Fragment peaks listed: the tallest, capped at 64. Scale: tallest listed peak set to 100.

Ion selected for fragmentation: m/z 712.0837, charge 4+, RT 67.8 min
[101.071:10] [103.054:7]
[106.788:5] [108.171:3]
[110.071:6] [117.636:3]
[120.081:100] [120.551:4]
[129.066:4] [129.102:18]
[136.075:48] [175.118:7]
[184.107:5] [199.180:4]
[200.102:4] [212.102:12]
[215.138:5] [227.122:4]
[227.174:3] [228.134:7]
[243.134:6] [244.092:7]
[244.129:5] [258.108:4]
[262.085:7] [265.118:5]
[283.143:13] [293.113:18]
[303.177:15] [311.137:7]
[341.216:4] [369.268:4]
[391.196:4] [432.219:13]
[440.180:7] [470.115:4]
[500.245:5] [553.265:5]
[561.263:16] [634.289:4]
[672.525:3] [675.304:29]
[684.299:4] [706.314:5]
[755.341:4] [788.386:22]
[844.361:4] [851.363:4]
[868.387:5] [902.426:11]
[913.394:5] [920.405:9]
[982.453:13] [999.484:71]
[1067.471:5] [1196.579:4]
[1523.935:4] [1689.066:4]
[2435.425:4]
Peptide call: FN(+0.98)KDQQSAFYEILNM(+15.99)PNLNEEQR [fairly high]
Modified residues: deamidation on N2 and oxidation on M15; Elemental formula: C123H185N33O43S; Intensity explained: 82%; Bond coverage: 12 of 22; From protein: Immunoglobulin G-binding protein A (spa, P38507); Position in protein: 100-122; Taxon: Staphylococcus aureus; Neutral mass: 2844.306 Da
Peak labels: y1 175.118, y2 303.177, y3 432.219, y4 561.263, y5 675.304, y6 788.386, y7 902.426, y8 999.484, y8^2+ 500.245, b3 391.196, b5 634.289, b8 920.405, b9 1067.471, y8-17 982.453, PN-28 internal 184.107, IL-28 internal 199.180, PN internal 212.102, EI-28 internal 215.138, IL internal 227.174, LN internal 228.134, EI internal 243.134, DQ internal 244.092, N(+0.98)K internal 244.129, EQ internal 258.108, NM(+15.99) internal 262.085, YE-28 internal 265.118, FY-28 internal 283.143, YE internal 293.113, FY internal 311.137, ILN internal 341.216, FYE internal 440.180, FYEI internal 553.265, Imm-Q 101.071, Imm-F 120.081, Imm-Y 136.075

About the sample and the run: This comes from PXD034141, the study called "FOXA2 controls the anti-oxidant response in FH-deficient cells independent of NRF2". Source organism: Mus musculus. Sample details: strain: Fh1fl/fl cell line; material: cells; genotype: wild type (Fh1 floxed); treatment: normal IgG pull-down; time: 48 hours culture; extract: RIME immunoprecipitation, on-bead tryptic digest. The peptides come from proteins digested with trypsin. Instrument = Q Exactive HF; fragmentation = HCD.